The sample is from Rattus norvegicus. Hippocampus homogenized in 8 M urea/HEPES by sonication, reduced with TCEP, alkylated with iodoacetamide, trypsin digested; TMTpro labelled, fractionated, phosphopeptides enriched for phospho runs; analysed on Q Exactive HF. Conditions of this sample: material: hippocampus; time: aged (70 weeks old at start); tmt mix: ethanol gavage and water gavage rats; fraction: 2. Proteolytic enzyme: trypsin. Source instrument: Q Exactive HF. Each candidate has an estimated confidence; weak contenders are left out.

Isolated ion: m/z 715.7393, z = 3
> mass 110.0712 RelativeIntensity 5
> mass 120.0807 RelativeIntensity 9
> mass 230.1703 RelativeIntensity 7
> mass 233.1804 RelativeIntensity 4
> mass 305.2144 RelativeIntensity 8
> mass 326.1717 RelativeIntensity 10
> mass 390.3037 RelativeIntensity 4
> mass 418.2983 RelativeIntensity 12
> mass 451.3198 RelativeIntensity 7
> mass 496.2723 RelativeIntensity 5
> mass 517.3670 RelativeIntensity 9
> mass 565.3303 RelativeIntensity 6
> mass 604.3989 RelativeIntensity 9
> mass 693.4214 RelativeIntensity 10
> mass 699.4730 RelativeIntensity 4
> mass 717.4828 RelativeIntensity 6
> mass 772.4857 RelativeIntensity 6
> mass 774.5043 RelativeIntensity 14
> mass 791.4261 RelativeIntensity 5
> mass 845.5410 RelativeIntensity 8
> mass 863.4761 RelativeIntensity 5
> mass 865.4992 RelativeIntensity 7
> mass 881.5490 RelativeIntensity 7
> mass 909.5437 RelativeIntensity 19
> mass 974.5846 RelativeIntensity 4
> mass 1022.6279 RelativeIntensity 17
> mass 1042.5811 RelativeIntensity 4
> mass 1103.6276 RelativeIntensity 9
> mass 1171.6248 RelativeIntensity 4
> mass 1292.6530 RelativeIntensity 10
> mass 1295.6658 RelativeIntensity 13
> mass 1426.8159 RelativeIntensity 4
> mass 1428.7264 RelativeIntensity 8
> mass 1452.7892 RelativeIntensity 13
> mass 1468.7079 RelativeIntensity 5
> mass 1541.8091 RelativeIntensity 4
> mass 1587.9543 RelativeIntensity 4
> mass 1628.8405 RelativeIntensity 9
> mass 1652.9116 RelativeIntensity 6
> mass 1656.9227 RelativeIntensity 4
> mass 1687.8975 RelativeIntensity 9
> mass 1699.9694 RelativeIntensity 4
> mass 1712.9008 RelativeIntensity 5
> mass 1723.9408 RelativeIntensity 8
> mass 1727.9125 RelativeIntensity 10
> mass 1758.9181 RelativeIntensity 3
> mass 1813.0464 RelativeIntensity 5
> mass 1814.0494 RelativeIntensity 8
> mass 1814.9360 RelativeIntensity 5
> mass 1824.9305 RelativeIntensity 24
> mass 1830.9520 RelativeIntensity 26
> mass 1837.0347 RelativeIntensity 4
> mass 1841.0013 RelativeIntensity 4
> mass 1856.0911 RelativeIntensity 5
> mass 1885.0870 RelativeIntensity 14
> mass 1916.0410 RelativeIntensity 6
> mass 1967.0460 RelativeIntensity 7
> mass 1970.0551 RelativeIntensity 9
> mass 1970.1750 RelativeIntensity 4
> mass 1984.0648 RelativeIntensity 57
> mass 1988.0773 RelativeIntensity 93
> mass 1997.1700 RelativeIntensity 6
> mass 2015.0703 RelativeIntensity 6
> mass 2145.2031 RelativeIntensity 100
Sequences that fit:
1. [TMTpro]-LVSIGAEEIVDGNAK[TMTpro] with a sodium ion in place of a proton (+21.982 Da); the site is not settled (0.90)
Peak identities:
y1 451.3198
y4 693.4214
y7 1042.5811
y8 1171.6248
y11 1428.7264
y12 1541.8091
y13 1628.8405
y14 1727.9125
b1 418.2983
b2 517.3670
b3 604.3989
b4 717.4828
b5 774.5043
b6 845.5410
b7 974.5846
b8 1103.6276
b11 1452.7892
b4-H2O 699.4730
a1 390.3037
precursor 2145.2031
intact tag 305.2144